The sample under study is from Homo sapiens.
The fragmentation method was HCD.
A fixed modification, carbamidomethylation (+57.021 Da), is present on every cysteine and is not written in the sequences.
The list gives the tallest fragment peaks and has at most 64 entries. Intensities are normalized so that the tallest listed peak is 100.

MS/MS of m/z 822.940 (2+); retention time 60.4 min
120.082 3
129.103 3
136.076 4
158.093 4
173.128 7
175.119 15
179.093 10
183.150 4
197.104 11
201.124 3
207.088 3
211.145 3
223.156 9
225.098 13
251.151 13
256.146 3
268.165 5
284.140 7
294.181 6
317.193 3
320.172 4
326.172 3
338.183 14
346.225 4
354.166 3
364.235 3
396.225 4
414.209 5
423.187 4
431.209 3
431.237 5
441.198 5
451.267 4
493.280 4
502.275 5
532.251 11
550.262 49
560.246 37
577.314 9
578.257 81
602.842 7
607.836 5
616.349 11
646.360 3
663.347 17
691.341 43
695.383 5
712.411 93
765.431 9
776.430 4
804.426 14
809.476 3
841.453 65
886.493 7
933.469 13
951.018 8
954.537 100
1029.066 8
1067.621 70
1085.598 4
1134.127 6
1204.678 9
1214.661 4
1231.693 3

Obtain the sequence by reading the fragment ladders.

Precursor m/z 822.940 at 2+ works out to 1643.865 Da neutral mass.

y-ion series, C-terminus onward, starting at 19.018 (water plus a proton):
y1 175.119: +156.101 = R
y3 317.193: +142.074 = a mass that would fit A + A
y4 431.237: +114.044 = N
y5 502.275: +71.038 = A
y7 712.411: +210.136 = maybe L/I + P; order not shown
y8 841.453: +129.042 = E
y9 954.537: +113.084 = L/I
y10 1067.621: +113.084 = L/I
y11 1204.678: +137.057 = H
What remains between the final y ion and the whole peptide (MH+)? 440.19 = a gap (residues unknown)

b series, read from the N-terminus, beginning at a proton (1.007):
b? 354.166: +353.159 = a gap (residues unknown)
b? 441.198: +87.032 = S
b? 578.257: +137.059 = H
b? 691.341: +113.084 = L/I
b? 804.426: +113.085 = L/I
b? 933.469: +129.043 = E

The steps fix [353.159]SHLLE[210.136]AN[142.074]R, where a mass stands for residues that they leave open. L = Leu or Ile.

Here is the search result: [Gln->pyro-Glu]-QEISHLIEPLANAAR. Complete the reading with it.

Gap 353.159 -> [Gln->pyro-Glu]-QEI (353.159)
Gap 210.136 -> PL (210.137)
Gap 142.074 -> AA (142.074)
The whole peptide comes to 1643.863 Da, against 1643.865 measured.

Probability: 99%
What each peak is: y1 +R at 175.119 | y3 +AA at 317.193 | y4 +N at 431.237 | y5 +A at 502.275 | y7 +PL at 712.411 | y8 +E at 841.453 | y9 +I at 954.537 | y10 +L at 1067.621 | y11 +H at 1204.678 | y11++ at 602.842 | y12++ +S at 646.360 | b3 +[Gln->pyro-Glu]-QEI at 354.166 | b4 +S at 441.198 | b5 +H at 578.257 | b6 +L at 691.341 | b7 +I at 804.426 | b8 +E at 933.469 | y1-NH3 at 158.093 | y4-NH3 at 414.209 | y7-NH3 at 695.383 | b4-H2O at 423.187 | b5-H2O at 560.246 | a3 at 326.172 | a5 at 550.262 | a6 at 663.347 | a7 at 776.430 | int IS-CO at 173.128 | int PL-CO at 183.150 | int SH-CO at 197.104 | int IS at 201.124 | int SH-H2O at 207.088 | int PL at 211.145 | int HL-CO at 223.156 | int SH at 225.098 | int HL at 251.151 | int ISH-H2O at 320.172 | int ISH at 338.183 | int HLI at 364.235 | int PLAN at 396.225 | int ISHL at 451.267 | int HLIE at 493.280